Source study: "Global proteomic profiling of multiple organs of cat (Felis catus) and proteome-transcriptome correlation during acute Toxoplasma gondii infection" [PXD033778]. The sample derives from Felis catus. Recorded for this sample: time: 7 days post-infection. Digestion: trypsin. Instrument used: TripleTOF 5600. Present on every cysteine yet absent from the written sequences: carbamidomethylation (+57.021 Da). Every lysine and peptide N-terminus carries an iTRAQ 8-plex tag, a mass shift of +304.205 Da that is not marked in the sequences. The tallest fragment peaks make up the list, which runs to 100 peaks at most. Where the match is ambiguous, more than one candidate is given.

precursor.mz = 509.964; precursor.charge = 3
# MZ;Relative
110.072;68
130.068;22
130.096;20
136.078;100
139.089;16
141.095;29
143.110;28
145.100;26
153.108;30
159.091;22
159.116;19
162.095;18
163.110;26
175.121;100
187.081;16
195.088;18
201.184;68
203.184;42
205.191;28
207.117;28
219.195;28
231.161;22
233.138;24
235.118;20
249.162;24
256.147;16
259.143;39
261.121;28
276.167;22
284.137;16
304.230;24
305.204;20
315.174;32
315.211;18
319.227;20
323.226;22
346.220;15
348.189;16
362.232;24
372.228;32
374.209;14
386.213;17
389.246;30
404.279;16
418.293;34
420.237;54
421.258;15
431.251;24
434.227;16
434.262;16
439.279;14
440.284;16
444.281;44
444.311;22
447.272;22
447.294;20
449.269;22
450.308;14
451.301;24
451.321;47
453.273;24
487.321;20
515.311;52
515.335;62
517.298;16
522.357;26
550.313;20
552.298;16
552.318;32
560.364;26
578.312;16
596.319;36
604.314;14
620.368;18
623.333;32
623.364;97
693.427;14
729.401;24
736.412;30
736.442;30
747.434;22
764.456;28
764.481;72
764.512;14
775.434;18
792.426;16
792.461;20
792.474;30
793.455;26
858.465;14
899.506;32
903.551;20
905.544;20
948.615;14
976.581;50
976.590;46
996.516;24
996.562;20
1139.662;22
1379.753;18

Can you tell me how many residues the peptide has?
It contains 10 residues.

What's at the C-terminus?
R, that is, arginine.

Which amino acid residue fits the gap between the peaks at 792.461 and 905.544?
A residue mass of 113.084, that of leucine or isoleucine (L/I), matches the observed gap of 113.083.

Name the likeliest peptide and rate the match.
RAPYIAYLTR
How sure: very likely, 90%
Not ruled out: none

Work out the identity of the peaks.
175.121 y1 | 276.167 y2 | 389.246 y3 | 552.318 y4 | 623.364 y5 | 736.442 y6 | 899.506 y7 | 996.562 y8 | 231.161 b1^2 | 315.211 b3^2 | 792.461 b4 | 905.544 b5 | 453.273 b5^2 | 976.590 b6 | 1139.662 b7 | 259.143 y2-NH3 | 372.228 y3-NH3 | 515.335 b2-NH3 | 775.434 b4-NH3 | 444.281 b5-H2O^2 | 764.481 a4 | 764.456 precursor^2 | 374.209 internal PYI | 136.078 imm. Y